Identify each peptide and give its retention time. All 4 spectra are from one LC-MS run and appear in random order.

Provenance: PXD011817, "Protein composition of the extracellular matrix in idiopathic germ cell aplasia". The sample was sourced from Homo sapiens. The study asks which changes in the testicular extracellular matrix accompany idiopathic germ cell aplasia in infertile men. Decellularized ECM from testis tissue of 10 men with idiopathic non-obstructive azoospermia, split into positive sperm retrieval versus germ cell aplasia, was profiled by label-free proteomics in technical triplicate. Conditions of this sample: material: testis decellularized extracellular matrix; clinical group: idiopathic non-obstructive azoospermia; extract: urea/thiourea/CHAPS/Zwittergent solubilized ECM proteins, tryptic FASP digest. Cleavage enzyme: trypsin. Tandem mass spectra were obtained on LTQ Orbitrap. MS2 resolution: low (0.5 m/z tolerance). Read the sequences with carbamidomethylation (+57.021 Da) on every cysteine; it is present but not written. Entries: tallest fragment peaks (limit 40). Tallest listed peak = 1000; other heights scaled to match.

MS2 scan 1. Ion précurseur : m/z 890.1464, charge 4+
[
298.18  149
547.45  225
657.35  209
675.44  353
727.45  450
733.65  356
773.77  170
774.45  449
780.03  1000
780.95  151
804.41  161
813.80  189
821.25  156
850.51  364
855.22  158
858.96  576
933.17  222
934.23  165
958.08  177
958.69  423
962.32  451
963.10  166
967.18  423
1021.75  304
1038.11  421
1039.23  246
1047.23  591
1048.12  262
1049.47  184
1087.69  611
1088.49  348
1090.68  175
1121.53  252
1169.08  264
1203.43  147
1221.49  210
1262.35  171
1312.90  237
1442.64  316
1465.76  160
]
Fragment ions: 298.18: b2; 547.45: y5; 657.35: y6-H2O or b5-NH3; 675.44: y6; 727.45: y18 3+; 733.65: y13 2+; 774.45: y7; 780.03: y20 3+; 804.41: b6-NH3; 821.25: b6; 958.08: b16-H2O 2+; 958.69: y9; 962.32: y25 3+; 967.18: b16 2+; 1021.75: y17 2+; 1038.11: b17-H2O 2+; 1047.23: b17 2+; 1049.47: y27 3+; 1087.69: y28 3+; 1121.53: y10; 1169.08: y20 2+; 1203.43: b10-H2O; 1221.49: b10; 1262.35: y22 2+; 1312.90: y23 2+; 1465.76: y13
Sequence: CHDNFFLTADGTHCQQCPSCYALVKEEAAK (almost certain)
RT: 183.4 min

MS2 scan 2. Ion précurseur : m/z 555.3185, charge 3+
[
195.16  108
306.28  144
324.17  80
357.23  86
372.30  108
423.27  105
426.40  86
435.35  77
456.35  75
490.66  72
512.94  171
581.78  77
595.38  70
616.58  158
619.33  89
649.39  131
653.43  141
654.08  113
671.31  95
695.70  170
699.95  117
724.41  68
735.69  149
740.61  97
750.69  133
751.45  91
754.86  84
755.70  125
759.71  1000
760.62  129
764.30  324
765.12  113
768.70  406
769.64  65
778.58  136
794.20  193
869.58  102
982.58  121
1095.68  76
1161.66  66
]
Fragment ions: 195.16: b2; 306.28: b3-H2O; 324.17: b3; 423.27: b4; 490.66: y12 3+; 581.78: b10 2+; 649.39: b6; 671.31: y11 2+; 695.70: b12 2+; 735.69: y12 2+; 750.69: b13-H2O 2+; 759.71: b13 2+; 764.30: y13 2+; 778.58: b7; 869.58: y7-NH3; 1161.66: b10
Sequence: HGEVILENIRPMKK (almost certain)
RT: 124.5 min

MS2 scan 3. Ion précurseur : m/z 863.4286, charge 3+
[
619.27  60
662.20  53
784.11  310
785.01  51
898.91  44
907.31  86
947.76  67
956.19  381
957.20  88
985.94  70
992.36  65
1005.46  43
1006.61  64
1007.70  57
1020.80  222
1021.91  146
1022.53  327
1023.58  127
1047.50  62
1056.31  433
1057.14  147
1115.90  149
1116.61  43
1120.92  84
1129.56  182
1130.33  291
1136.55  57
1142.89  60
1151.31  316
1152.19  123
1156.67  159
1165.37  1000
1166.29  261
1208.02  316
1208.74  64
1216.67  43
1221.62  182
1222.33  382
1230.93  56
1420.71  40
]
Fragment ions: 619.27: b5; 784.11: y13 2+; 907.31: b8; 956.19: b16 2+; 1005.46: b9-NH3; 1006.61: y9; 1020.80: b17 2+; 1022.53: b9; 1023.58: b9 iso1; 1056.31: b18 2+; 1120.92: b19-H2O 2+ or b19-NH3 2+; 1129.56: b19 2+; 1136.55: b10; 1165.37: b20 2+; 1216.67: y21 2+; 1221.62: b21 2+
Sequence: RSVFESNSDNWFLGRDEAFAIK (almost certain)
RT: 244.1 min

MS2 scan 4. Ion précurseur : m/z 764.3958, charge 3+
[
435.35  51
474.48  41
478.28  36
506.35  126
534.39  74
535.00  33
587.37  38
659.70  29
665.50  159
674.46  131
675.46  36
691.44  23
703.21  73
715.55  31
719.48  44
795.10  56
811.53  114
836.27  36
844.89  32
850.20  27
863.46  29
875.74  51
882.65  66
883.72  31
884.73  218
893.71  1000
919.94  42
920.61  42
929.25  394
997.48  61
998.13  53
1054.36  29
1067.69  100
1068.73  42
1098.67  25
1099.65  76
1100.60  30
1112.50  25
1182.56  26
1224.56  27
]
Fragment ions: 435.35: b4; 474.48: y4; 506.35: b5; 587.37: y5; 665.50: y19 3+; 674.46: y6; 675.46: y6 iso1; 715.55: y13 2+; 811.53: y7; 882.65: y8; 883.72: y8 iso1; 884.73: y17-H2O 2+; 893.71: y17 2+; 929.25: y18 2+; 997.48: y19 2+; 1067.69: y10; 1068.73: y10 iso1; 1224.56: b12
Sequence: ALLHAPTGTCSDGQAHSISLVR (almost certain)
RT: 149.1 min